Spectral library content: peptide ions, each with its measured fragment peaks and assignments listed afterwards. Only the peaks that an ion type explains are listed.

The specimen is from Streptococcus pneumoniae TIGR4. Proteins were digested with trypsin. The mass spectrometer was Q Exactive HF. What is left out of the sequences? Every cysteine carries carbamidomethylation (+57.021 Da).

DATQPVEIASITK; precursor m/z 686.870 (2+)
101.071 19 imm Q
129.102 11 y1-H2O
159.076 43 a2
169.134 19 internal-PV-CO
187.072 60 b2
197.128 17 internal-PV
212.102 22 internal-TQ-H2O
230.113 36 internal-TQ
248.160 17 y2
270.108 51 b3-H2O
288.120 26 b3
326.169 25 internal-PVE
448.277 16 y4
510.292 18 internal-PVEIA
519.318 19 y5
597.327 18 internal-PVEIAS
632.394 14 y6
761.436 20 y7
860.502 14 y8
957.563 100 y9
Confidence: confident, 99%

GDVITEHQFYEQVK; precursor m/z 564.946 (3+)
130.086 64 y1-NH3
136.076 36 imm Y
145.061 27 a2
147.113 88 y1
173.056 57 b2
197.128 29 internal-IT-H2O
203.103 22 internal-TE-CO
215.141 17 internal-IT
231.098 21 internal-TE
240.099 21 internal-EQ-H2O
246.181 57 y2
249.100 42 internal-EH-H2O
258.106 19 internal-EQ
266.123 51 internal-HQ
267.110 32 internal-EH
272.124 84 b3
357.213 46 y3-NH3
368.157 50 internal-TEH
374.244 36 y3
395.165 20 internal-EHQ
421.174 29 internal-YEQ
481.240 17 internal-ITEH
496.219 35 internal-TEHQ
503.280 43 y4
539.764 88 y8^2+
654.812 54 y10^2+
666.347 41 y5
711.362 38 y11^2+
813.417 100 y6
923.463 17 y7-H2O
924.451 38 y7-NH3
941.468 73 y7
1078.534 44 y8
Confidence: confident, 99%

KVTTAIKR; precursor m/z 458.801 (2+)
72.081 38 imm V
84.080 100 imm K-NH3
86.097 13 imm L/I
158.093 4 y1-NH3
175.119 36 y1
211.144 5 b2-NH3
228.168 9 b2
286.190 5 y2-NH3
303.215 6 y2
345.219 4 y6^2+
414.273 8 internal-TAIK
416.299 4 y3
450.289 5 precursor-NH3^2+
487.339 7 y4
588.385 9 y5
689.430 32 y6
788.503 9 y7
Confidence: confident, 99%

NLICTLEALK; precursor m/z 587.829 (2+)
86.097 86 imm L/I
129.102 8 y1-H2O
147.113 14 y1
200.139 100 a2
228.133 29 b2
260.195 11 y2
331.232 12 y3
341.222 9 b3
674.418 10 y6
834.442 24 y7
Confidence: confident, 99%